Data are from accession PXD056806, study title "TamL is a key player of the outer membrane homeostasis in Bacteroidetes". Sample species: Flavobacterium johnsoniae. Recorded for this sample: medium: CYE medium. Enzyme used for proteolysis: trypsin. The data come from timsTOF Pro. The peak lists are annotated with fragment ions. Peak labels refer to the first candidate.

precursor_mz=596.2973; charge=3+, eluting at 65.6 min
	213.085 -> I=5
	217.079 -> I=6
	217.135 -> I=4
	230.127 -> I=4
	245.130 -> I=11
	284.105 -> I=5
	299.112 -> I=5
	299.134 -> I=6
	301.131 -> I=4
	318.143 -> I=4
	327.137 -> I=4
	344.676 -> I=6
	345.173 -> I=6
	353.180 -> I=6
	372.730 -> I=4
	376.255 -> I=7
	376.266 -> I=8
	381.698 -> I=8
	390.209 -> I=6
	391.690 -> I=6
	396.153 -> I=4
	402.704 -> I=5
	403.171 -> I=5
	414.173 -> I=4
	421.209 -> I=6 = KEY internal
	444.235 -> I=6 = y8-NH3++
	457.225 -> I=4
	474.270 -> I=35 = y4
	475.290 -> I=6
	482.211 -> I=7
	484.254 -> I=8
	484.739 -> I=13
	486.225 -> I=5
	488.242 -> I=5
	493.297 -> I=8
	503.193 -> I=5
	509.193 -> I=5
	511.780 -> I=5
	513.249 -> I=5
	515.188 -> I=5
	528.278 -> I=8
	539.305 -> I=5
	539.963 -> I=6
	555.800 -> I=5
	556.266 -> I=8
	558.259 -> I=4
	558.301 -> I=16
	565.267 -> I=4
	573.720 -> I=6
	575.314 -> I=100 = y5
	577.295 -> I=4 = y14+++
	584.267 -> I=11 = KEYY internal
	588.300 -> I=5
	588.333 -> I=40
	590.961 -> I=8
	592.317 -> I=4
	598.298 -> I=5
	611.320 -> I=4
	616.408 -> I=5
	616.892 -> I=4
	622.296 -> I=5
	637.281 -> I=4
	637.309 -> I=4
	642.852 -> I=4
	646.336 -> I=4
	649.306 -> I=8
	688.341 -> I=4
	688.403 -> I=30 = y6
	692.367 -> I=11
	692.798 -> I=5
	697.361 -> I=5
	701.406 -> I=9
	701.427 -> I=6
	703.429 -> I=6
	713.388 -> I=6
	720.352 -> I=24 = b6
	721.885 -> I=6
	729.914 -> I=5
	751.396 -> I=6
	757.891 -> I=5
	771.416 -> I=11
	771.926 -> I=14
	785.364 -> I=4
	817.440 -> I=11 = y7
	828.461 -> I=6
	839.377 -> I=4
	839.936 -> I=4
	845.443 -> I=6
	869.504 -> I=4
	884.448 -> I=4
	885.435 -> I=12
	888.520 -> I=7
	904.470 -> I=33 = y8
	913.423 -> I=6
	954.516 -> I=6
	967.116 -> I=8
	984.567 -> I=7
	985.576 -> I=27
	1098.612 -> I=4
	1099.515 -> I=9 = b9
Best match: GEIKEYYSELTDIAR
Confidence in the match: 90%
Lower-ranked matches: n/a
Formula: C79H123N19O28
Monoisotopic mass: 1785.8785 Da
Mass error: -4.7 ppm
Explained intensity: 31%
Cleavages seen: 7 of 14
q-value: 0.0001
Neutral mass: 1785.870 Da
Residues whose order the peaks leave open: E2-Y6, D12-R15